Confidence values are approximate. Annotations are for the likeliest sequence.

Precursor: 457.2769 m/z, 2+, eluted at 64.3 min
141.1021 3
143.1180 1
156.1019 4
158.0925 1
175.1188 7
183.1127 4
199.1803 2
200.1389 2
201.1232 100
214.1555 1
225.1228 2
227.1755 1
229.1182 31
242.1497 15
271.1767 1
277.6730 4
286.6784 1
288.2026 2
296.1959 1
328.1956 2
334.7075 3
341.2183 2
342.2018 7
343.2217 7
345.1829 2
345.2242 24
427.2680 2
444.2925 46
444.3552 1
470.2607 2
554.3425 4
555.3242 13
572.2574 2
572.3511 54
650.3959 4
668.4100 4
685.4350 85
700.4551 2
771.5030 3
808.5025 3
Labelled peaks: 175.1188 y(1), 288.2026 y(2), 345.2242 y(3), 444.2925 y(4), 572.3511 y(5), 286.6784 y(5)^2+, 685.4350 y(6), 343.2217 y(6)^2+, 229.1182 b(2), 342.2018 b(3), 470.2607 b(4), 158.0925 y(1)-17, 271.1767 y(2)-17, 328.1956 y(3)-17, 427.2680 y(4)-17, 555.3242 y(5)-17, 668.4100 y(6)-17, 334.7075 y(6)-17^2+, 201.1232 a(2), 199.1803 internal IL-28, 214.1555 internal LQ-28, 227.1755 internal IL, 242.1497 internal LQ, 341.2183 internal LQV
Peptide call: DILQVGLR - almost certain
PTMs: none
Molecular formula: C40H72N12O12
Calculated mass: 912.5393 Da
Error: -0.0 ppm
Explained intensity: 91%
Bond coverage: 6 of 7
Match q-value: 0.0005
From protein: Polyadenylate-binding protein-interacting protein 1 (PAIP1, Q9H074)
Protein positions: 294-301
Taxon: Homo sapiens
Measured neutral mass: 912.539 Da
Order taken from the database: D1-I2

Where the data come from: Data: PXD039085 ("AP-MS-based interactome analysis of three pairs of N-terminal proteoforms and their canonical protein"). The sample was prepared from Homo sapiens. HEK293T cells transfected with bait-FLAG, lysed in NP-40 buffer, anti-FLAG pull-down on Protein G beads, on-bead trypsin digestion; nanoLC C18 (HSS T3) on Q Exactive HF, data-dependent top-12 acquisition. Conditions of this sample: strain: HEK293T; material: cells (anti-FLAG pull-down from lysate); treatment: bait PAIP1-FLAG canonical (full-length). The protease here was trypsin. Instrument and fragmentation method: Q Exactive HF, HCD.